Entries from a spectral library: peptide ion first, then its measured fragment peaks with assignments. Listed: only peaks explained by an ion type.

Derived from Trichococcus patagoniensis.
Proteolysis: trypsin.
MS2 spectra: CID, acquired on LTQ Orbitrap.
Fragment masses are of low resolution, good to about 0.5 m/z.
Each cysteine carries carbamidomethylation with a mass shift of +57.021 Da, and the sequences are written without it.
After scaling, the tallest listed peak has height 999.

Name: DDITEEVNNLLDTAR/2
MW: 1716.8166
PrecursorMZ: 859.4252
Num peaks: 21
347.28 272 y3
445.00 225 b4
462.04 999 y4
556.04 322 b5-H2O
558.08 130 y5-NH3
575.21 444 y5
637.36 179 y11++
688.25 847 y6
703.02 461 b6
744.23 241 y13++
802.09 932 y7 or b7
850.26 150 precursor-H2O++
916.22 951 y8 or b8
1015.28 249 y9
1030.28 429 b9
1125.38 169 b10-H2O
1143.34 833 b10
1273.47 198 y11
1353.30 187 b12-H2O
1371.46 233 b12
1374.63 193 y12
Conf.: 0.99

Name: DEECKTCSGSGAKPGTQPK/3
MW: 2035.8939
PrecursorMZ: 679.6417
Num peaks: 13
485.74 180 y10++
555.38 259 y16+++
568.78 436 b10-H2O++
627.32 999 y6
628.30 328 y6 13C
637.80 389 y13++
641.74 404 b12++
688.59 144 y14++
754.41 208 b14++
832.33 414 y16++
897.19 420 y17++ or b17++
1282.37 230 b12
1283.49 156 b12 13C
Conf.: 0.99

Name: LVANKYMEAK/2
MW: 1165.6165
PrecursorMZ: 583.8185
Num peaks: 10
212.92 53 b2
477.70 537 y8++
527.12 207 y9++
641.08 135 y5
820.09 45 b7
883.06 163 y7
949.13 493 b8
954.27 999 y8
955.27 81 y8 13C
1020.23 95 b9
Conf.: 0.99

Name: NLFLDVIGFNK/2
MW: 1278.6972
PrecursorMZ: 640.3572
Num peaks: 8
200.08 125 a2
357.02 261 b3-H2O
375.00 211 b3
526.71 59 y9++
702.04 111 b6
905.26 493 y8
1019.31 195 b9
1052.35 999 y9
Conf.: 0.90

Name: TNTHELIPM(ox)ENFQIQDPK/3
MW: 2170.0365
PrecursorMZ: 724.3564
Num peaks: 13
487.37 54 y4
559.74 34 y9++
591.96 39 b10++
648.76 61 b11++
681.63 848 y11++
738.51 61 y12++
786.22 208 b13++ or y13-H2O++
809.30 999 b7
810.20 332 b7 13C
843.14 304 b14++
907.08 459 b15++
964.30 265 b16++
1053.43 37 b9
Conf.: 0.99

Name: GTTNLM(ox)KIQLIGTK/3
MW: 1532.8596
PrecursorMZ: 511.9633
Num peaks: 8
373.97 222 b4
459.32 999 y12+++
493.28 785 b9-H2O++ or y13+++
524.38 793 y9++
580.74 780 y10++
637.52 590 y11++
659.28 464 y6
688.32 361 y12++
Conf.: 0.99